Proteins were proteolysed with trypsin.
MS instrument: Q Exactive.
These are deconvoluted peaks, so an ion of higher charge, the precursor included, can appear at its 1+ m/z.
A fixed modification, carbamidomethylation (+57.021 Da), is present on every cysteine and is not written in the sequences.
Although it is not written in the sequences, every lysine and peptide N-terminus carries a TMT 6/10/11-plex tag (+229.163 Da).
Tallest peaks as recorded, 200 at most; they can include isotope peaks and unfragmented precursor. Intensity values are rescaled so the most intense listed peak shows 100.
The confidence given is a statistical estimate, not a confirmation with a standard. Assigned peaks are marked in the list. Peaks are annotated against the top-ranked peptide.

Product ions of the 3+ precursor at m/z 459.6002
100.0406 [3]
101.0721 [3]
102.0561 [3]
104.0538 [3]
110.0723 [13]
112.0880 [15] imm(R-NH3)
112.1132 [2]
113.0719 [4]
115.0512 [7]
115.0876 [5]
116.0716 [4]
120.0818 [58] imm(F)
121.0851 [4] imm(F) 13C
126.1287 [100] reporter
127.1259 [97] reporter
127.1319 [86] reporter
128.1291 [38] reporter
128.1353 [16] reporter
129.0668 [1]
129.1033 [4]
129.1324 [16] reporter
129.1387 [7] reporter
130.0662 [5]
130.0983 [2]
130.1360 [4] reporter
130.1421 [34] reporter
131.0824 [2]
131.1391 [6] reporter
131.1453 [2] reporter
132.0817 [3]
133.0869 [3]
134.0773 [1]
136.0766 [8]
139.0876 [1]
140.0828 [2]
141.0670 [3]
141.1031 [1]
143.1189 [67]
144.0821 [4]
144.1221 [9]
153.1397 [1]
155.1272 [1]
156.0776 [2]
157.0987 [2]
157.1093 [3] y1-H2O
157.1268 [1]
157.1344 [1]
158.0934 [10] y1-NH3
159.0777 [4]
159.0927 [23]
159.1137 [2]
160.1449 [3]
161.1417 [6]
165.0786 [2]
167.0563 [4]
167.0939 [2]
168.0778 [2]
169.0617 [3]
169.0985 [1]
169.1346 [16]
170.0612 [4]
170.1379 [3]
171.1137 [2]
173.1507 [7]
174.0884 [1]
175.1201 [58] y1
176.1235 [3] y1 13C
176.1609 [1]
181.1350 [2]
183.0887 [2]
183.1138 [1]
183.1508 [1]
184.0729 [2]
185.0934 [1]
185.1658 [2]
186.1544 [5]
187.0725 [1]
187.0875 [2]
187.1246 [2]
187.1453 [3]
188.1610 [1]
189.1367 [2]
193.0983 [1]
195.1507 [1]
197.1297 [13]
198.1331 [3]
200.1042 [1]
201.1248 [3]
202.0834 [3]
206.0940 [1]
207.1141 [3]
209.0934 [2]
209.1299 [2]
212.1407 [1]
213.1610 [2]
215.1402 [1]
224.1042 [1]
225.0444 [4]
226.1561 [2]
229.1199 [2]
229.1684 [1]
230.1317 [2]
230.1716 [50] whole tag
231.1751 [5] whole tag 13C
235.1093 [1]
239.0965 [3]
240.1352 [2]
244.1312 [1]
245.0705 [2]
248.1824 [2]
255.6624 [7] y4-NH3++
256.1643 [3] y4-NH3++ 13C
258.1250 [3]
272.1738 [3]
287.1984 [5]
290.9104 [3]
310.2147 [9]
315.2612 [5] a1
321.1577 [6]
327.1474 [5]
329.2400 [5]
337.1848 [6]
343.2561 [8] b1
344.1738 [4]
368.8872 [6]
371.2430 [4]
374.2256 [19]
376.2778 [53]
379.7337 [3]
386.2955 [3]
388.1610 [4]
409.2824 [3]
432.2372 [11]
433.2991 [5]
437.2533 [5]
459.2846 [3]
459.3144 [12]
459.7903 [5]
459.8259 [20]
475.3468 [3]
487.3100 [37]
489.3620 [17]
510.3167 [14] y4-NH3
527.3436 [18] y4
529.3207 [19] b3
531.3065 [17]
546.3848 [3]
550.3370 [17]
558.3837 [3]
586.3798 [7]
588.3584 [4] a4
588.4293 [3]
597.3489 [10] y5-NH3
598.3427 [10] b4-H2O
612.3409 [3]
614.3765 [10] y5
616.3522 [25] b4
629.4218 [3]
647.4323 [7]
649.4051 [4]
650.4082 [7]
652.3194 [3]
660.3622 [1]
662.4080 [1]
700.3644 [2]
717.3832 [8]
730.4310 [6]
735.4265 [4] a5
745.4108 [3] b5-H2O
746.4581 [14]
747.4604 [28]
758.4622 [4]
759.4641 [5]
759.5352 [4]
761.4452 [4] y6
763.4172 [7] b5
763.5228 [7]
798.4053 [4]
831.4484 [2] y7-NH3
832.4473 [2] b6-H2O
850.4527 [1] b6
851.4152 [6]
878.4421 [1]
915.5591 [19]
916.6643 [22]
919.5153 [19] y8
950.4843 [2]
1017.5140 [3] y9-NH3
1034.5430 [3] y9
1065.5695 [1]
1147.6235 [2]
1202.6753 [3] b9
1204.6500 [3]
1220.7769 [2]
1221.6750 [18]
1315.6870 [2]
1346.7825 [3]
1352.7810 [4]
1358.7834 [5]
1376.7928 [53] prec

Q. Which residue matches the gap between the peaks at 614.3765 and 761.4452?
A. A residue mass of 147.0684, that of phenylalanine (F), matches the observed gap of 147.0687.

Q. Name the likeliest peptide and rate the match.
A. LDASFSPVRR
Confidence: 99%

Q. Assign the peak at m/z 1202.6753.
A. The peak at m/z 1202.6753 is assigned to b9, which represents the first 9 residues (LDASFSPVR), charge 1+.

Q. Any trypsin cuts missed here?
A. 1 (after R9).

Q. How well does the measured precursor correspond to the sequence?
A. Expected m/z 459.5998; deviation +0.9 ppm.